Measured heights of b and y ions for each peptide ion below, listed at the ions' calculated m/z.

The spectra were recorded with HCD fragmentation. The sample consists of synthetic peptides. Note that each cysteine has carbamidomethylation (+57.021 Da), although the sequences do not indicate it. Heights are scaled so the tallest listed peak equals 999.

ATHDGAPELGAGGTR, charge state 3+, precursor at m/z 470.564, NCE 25
175.119	20	y1
231.127	30	y5(2+)
259.638	30	y6(2+)
310.151	10	b3
316.180	80	y7(2+)
325.648	160	b7(2+)
333.188	70	y3
390.170	120	b8(2+)
390.210	519	y4
425.178	20	b4
429.227	60	y9(2+)
446.712	80	b9(2+)
461.247	240	y5
475.222	120	b10(2+)
482.199	30	b5
510.741	20	b11(2+)
518.268	999	y6
553.237	330	b6
631.352	190	y7
650.289	10	b7
760.395	30	y8
779.332	549	b8
892.416	40	b9
949.437	50	b10

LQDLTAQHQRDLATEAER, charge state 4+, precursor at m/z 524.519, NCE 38
175.119	679	y1
242.150	260	b2
357.177	110	b3
375.199	320	y3
436.221	60	b11(3+)
442.557	60	y11(3+)
504.241	230	y4
508.922	40	y13(3+)
518.265	40	b9(2+)
530.773	210	y9(2+)
531.278	90	b14(3+)
542.605	150	y14(3+)
574.292	40	b15(3+)
580.299	110	y15(3+)
594.802	430	y10(2+)
605.289	370	y5
663.331	829	y11(2+)
676.326	260	y6
727.361	569	y12(2+)
762.879	799	y13(2+)
789.410	310	y7
813.403	999	y14(2+)
869.945	190	y15(2+)
904.437	140	y8
927.459	100	y16(2+)

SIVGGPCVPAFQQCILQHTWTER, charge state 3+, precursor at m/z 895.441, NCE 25
175.119	10	y1
201.123	220	b2
300.192	50	b3
357.213	30	b4
414.235	30	b5
591.289	20	y4
671.318	10	b7
692.336	20	y5
736.359	10	y11(2+)
770.387	20	b8
800.388	10	y12(2+)
829.395	150	y6
873.923	20	y13(2+)
909.441	20	y14(2+)
957.968	999	y15(2+)
1007.502	90	y16(2+)
1070.538	30	y8
1087.517	40	y17(2+)
1136.043	300	y18(2+)
1164.554	150	y19(2+)
1193.065	400	y20(2+)
1242.599	110	y21(2+)
1343.652	10	y10
1914.928	20	y15

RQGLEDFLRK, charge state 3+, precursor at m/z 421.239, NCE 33
147.113	430	y1
171.598	30	b3(2+)
282.187	300	y4(2+)
285.167	120	b2
303.214	120	y2
339.700	50	y5(2+)
342.188	999	b3
416.298	430	y3
455.272	679	b4
558.301	30	b9(2+)
563.366	440	y4
584.315	180	b5
678.393	410	y5
699.342	370	b6
807.436	180	y6
846.410	20	b7

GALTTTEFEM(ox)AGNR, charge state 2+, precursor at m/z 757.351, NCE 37
129.066	208	b2
175.119	375	y1
242.150	812	b3
289.162	166	y2
343.198	479	b4
346.183	562	y3
417.220	708	y4
420.687	62	y7(2+)
444.245	42	b5
564.256	520	y5
693.298	603	y6
840.367	999	y7
969.409	624	y8
1070.457	770	y9
1171.505	541	y10
1272.552	291	y11

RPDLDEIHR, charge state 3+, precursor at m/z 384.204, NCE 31
156.593	210	y2(2+)
175.119	579	y1
185.098	20	b3(2+)
213.135	120	y3(2+)
254.161	130	b2
277.656	10	y4(2+)
299.153	10	b5(2+)
312.178	949	y2
335.169	20	y5(2+)
369.188	999	b3
425.262	380	y3
482.272	290	b4
497.751	20	y8(2+)
554.305	240	y4
597.299	719	b5
669.331	160	y5
726.342	350	b6
782.416	20	y6
839.426	20	b7
897.442	30	y7

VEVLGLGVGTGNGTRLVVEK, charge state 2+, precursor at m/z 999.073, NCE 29
147.113	140	y1
229.118	589	b2
276.155	230	y2
328.187	679	b3
375.224	310	y3
441.271	110	b4
474.292	80	y4
498.292	320	b5
587.376	40	y5
611.376	180	b6
615.844	20	y12(2+)
668.398	300	b7
693.889	190	y14(2+)
705.889	70	b15(2+)
743.477	40	y6
750.431	190	y15(2+)
762.431	80	b16(2+)
767.466	170	b8
778.941	509	y16(2+)
811.965	70	b17(2+)
824.488	50	b9
835.483	569	y17(2+)
844.525	20	y7
861.499	50	b18(2+)
885.018	519	y18(2+)
901.547	80	y8
925.535	30	b10
926.020	70	b19(2+)
949.539	90	y19(2+)
982.557	20	b11
1015.589	60	y9
1072.611	230	y10
1173.659	150	y11
1230.680	999	y12
1329.749	250	y13
1386.770	989	y14
1410.770	80	b15
1499.854	150	y15
1523.854	50	b16
1556.875	500	y16
1622.922	150	b17
1669.960	110	y17
1721.991	120	b18
1769.028	30	y18
1851.033	50	b19

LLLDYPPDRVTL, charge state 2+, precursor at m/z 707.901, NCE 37
227.175	420	b2
233.150	20	y2
340.259	20	b3
350.703	20	y6(2+)
399.229	120	y7(2+)
455.286	60	b4
488.319	150	y4
603.346	30	y5
700.399	280	y6
797.452	999	y7
960.515	490	y8
1075.542	240	y9
1188.626	190	y10
1301.710	20	y11

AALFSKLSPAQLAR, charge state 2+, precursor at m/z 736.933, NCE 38
143.081	160	b2
175.119	200	y1
246.156	60	y2
256.166	599	b3
359.240	40	y3
403.234	50	b4
458.269	40	b9(2+)
487.299	40	y4
490.266	30	b5
492.303	40	y9(2+)
535.819	40	y10(2+)
558.336	40	y5
609.354	40	y11(2+)
618.361	20	b6
655.389	659	y6
665.896	20	y12(2+)
731.445	70	b7
742.421	999	y7
818.477	20	b8
855.505	969	y8
983.600	320	y9
1070.632	619	y10
1217.700	260	y11
1330.784	30	y12

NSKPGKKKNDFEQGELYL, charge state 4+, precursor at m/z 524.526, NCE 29
132.102	844	y1
202.082	52	b2
295.165	293	y2
330.177	52	b3
501.263	52	b13(3+)
520.271	86	b14(3+)
549.307	17	b10(2+)
563.285	689	b15(3+)
589.309	52	y15(3+)
594.313	17	y5
600.979	551	b16(3+)
622.841	34	b11(2+)
632.007	17	y16(3+)
655.334	155	b17(3+)
687.362	52	b12(2+)
722.372	17	y6
751.392	103	b13(2+)
779.902	121	b14(2+)
844.424	999	b15(2+)
900.966	534	b16(2+)